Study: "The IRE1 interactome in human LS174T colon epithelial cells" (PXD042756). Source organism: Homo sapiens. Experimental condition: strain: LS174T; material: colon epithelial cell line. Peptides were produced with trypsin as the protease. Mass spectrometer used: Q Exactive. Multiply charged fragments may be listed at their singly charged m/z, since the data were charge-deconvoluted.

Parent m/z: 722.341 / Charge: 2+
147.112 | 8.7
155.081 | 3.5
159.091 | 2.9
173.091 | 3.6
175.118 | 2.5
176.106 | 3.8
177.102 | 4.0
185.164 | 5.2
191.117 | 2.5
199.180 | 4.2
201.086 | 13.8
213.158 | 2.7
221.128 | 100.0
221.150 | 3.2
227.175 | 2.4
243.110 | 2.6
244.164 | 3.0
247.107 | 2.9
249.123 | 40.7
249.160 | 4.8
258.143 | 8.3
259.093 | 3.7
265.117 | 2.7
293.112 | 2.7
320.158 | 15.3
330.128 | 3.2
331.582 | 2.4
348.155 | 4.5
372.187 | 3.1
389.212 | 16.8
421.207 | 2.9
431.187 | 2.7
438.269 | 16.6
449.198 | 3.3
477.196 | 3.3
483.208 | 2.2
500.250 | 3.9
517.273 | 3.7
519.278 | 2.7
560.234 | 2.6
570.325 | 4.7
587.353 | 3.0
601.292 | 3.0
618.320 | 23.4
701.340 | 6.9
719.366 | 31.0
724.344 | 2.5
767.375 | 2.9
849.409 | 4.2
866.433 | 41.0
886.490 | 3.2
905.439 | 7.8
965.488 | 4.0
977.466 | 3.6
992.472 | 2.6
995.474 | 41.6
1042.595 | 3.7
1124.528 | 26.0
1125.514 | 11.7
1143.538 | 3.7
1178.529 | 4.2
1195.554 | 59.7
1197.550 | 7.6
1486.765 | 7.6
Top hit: TFAEEFTTQNQK
Confidence: 99%
PTMs: none
Molecular formula: C63H94N16O23
Calculated monoisotopic mass: 1442.6678 Da
Share of listed intensity explained: 76%
Bond coverage: 9 of 11
From protein: LIM domain and actin-binding protein 1 (LIMA1, Q9UHB6)
Residues: 714-725
Measured neutral mass: 1442.667 Da
Peptide ends: one end was not made by the enzyme
What each peak is: y1 = 147.112, y3 = 389.212, y4 = 517.273, y5 = 618.320, y6 = 719.366, y7 = 866.433, y8 = 995.474, y9 = 1124.528, y10 = 1195.554, b2 = 249.123, b3 = 320.158, b4 = 449.198, y2-NH3 = 258.143, y3-NH3 = 372.187, y5-NH3 = 601.292, y7-NH3 = 849.409, y8-H2O = 977.466, y10-NH3 = 1178.529, b4-H2O = 431.187, b5-H2O = 560.234, a2 = 221.128, a4 = 421.207, internal AE-CO = 173.091, internal AE = 201.086, internal QN = 243.110, internal EE = 259.093, internal AEE = 330.128, internal FAE = 348.155, internal FAEE = 477.196